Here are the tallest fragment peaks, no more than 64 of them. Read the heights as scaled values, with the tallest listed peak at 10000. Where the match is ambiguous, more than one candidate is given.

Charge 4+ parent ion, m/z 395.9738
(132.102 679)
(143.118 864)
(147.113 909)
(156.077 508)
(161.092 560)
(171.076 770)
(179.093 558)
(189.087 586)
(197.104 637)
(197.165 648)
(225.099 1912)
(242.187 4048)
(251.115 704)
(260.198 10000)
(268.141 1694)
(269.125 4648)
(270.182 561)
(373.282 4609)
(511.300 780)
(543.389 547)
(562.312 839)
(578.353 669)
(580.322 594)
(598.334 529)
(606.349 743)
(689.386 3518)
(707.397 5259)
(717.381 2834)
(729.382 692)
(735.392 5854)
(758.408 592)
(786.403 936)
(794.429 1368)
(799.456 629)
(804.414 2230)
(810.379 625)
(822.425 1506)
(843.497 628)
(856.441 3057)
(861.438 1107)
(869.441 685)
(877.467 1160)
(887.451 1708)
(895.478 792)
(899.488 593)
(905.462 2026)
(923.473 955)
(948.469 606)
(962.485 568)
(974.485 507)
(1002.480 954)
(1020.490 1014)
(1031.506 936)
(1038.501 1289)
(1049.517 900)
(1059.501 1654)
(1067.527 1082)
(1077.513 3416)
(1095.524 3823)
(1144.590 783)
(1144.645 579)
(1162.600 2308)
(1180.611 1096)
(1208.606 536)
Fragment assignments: y1 (132.102); internal ST-CO (161.092); internal ST-H2O (171.076); internal ST (189.087); internal SH-CO (197.104); internal SH (225.099); y2-H2O (242.187); y2 (260.198); b2-H2O (268.141); b2-NH3 (269.125); y3 (373.282); b4 (511.300); y5 (543.389); b5-H2O (580.322); b5 (598.334); a6 (707.397); b6-H2O (717.381); b6 (735.392); a7 (794.429); b7-H2O (804.414); b7 (822.425); a8 (895.478); b8-H2O (905.462); b8 (923.473); b9-H2O (1020.490); b9 (1038.501); a10 (1067.527); b10-H2O (1077.513); b10 (1095.524); a11 (1180.611); b11 (1208.606)
Interpretation: ERPKSHSTDGLIKL 99%
Molecular formula: C68H117N21O22
Precursor mass error: -1.3 ppm
Cleavages seen: 10 of 13
Organism: Caenorhabditis elegans
Precursor neutral mass: 1579.866 Da
Residues whose order the peaks leave open: E1-K4

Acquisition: Species of origin: Caenorhabditis elegans. The study asks whether the disordered C-terminal domain of the synaptonemal complex protein SYP-4 carries phosphorylation sites that regulate meiotic crossovers in C. elegans. HA-tagged SYP-4 was immunoprecipitated from meiotic nuclei of synchronised young adults (three biological replicates; two trypsin-digested, one chymotrypsin-digested) and analysed for phosphosites. There are no treatment or genotype comparisons. Enzyme: chymotrypsin.